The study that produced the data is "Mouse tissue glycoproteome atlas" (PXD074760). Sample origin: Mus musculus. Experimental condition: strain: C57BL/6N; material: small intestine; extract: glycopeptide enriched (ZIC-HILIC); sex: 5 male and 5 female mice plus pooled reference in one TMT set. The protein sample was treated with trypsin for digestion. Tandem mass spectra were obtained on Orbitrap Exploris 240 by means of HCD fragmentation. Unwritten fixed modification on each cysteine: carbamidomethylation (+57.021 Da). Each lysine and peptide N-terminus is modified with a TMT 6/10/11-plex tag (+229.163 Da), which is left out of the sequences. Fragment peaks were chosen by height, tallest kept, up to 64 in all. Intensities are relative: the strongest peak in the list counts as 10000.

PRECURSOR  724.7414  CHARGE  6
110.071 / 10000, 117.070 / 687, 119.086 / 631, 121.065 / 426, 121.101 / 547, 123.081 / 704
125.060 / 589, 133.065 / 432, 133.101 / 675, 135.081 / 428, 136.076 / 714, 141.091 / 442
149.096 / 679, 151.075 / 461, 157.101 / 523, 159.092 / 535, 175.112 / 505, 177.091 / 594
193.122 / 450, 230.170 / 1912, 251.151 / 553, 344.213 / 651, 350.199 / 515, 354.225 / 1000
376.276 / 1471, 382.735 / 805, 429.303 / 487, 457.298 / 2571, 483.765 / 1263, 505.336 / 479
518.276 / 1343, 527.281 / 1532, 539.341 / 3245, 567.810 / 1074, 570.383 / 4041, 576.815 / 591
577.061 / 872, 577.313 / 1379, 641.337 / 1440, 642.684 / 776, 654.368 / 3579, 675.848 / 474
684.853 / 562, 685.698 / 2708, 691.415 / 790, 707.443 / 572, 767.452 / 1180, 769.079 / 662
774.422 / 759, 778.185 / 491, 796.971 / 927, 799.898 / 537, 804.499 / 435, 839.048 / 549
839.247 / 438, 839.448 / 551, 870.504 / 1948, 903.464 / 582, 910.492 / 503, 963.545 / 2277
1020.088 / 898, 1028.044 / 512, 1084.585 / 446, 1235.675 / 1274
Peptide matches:
1. NIIHGSDSVESAEKEIHLWFKPEELIDYK (99%)
Mass error: +8.9 ppm
Share of listed intensity explained: 78%
Residues the ladder does not order: S6-D7, A12-K14, P22-L25
Ions assigned: 110.071: Imm-H | 136.076: Imm-Y | 159.092: Imm-W | 230.170: tag ion | 251.151: internal IH | 344.213: b1+ | 354.225: b4++ | 376.276: y1+ | 382.735: b5++ | 429.303: a2+ | 457.298: b2+ | 483.765: b7++ | 505.336: internal FK | 518.276: b8-H2O++ | 527.281: b8++ | 539.341: y2+ | 567.810: b9-H2O++ | 570.383: b3+ | 576.815: b9++ | 641.337: b10++ | 642.684: b14+++ | 654.368: y3+ | 675.848: b11-H2O++ | 684.853: b11++ | 685.698: b15+++ | 691.415: internal WFK | 707.443: b4+ | 767.452: y4+ | 769.079: b17+++ | 796.971: y9++ | 804.499: internal LWFK | 870.504: y10++ | 963.545: y11++ | 1020.088: y12++ | 1028.044: b15++ | 1084.585: b16++ | 1235.675: y8+